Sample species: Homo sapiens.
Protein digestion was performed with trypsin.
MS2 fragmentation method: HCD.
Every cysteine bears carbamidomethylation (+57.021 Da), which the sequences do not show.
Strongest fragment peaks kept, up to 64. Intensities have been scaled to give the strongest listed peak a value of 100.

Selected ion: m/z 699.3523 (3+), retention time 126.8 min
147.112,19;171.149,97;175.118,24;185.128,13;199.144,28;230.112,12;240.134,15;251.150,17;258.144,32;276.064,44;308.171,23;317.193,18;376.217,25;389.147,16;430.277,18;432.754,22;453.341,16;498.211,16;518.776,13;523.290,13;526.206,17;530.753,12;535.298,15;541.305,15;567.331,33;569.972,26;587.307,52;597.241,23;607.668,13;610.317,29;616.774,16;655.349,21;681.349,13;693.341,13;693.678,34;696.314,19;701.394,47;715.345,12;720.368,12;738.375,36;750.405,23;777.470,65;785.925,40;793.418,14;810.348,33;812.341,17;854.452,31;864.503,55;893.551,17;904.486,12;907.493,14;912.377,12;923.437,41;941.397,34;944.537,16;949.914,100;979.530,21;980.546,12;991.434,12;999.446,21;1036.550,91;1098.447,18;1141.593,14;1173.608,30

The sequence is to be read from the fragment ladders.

The precursor is at m/z 699.3523, its charge is 3+, and its neutral mass is 2095.035 Da.

y series, read from the C-terminus, beginning at water plus a proton (19.018):
y1 175.118: +156.100 = R
y3 317.193: +142.075 = a mass that would fit A + A
y4 430.277: +113.084 = L/I
y5 567.331: +137.054 = H
y7 777.470: +210.139 = possibly L/I + P
y8 864.503: +87.033 = S
y9 979.530: +115.027 = D
y10 1036.550: +57.020 = G
y11 1173.608: +137.058 = H
From the end of the y ladder to the whole peptide (MH+): 922.43 = a gap, not read here

The b series is read from the N-terminus and starts from a proton (1.007):
b2 276.064: +275.057 = possibly C(+57.02) + D
b3 389.147: +113.083 = L/I
b4 526.206: +137.059 = H
b5 597.241: +71.035 = A
b6 696.314: +99.073 = V
b7 810.348: +114.034 = N
b8 923.437: +113.089 = L/I

The steps fix (275.057 Da)LHAVNLHGDS(210.139 Da)HL(142.075 Da)R, where a mass stands for residues that they leave open. Any L could be I.

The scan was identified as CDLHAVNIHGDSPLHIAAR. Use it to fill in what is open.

C(+57.02)D accounts for the 275.057 gap (calc. 275.058).
PL accounts for the 210.139 gap (calc. 210.137).
AA accounts for the 142.075 gap (calc. 142.074).
Peptide mass: 2095.038 Da (calculated).

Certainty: 0.99
Peak annotations: y1 (175.12) | y3 (317.19) | y4 (430.28) | y5 (567.33) | y7 (777.47) | y8 (864.50) | y8++ (432.75) | y9 (979.53) | y10 (1036.55) | y10++ (518.78) | y11 (1173.61) | y11++ (587.31) | y14++ (750.41) | y15++ (785.93) | y16++ (854.45) | y16+++ (569.97) | y17+++ (607.67) | b2 (276.06) | b3 (389.15) | b4 (526.21) | b5 (597.24) | b6 (696.31) | b7 (810.35) | b8 (923.44) | b9++ (530.75) | b11++ (616.77) | a4 (498.21) | precursor-H2O+++ (693.34) | precursor-NH3+++ (693.68) | int. IA (185.13) | int. LH (251.15) | int. HAV (308.17)